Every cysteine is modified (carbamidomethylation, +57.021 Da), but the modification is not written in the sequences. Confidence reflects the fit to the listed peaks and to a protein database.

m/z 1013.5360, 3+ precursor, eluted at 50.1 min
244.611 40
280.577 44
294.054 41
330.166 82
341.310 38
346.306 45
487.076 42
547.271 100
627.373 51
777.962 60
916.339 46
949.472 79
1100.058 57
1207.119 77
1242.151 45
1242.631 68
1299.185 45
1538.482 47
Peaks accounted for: {"330.166": "b(3)", "547.271": "y(5)", "627.373": "b(6)", "1242.151": "y(23)^2"}
Possible identities:
1. LTDLLALTSTLPGSRPYVESYLTPDSTK [possible, 60%]
2. other [possible, 40%]
Measured neutral mass: 3037.586 Da

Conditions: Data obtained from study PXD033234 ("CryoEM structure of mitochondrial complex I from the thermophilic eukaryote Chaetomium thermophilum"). The specimen is from Thermochaetoides thermophila. Recorded for this sample: material: purified mitochondrial complex I. The peptides come from proteins digested with trypsin. How were the spectra acquired? On Orbitrap Fusion Lumos, using HCD.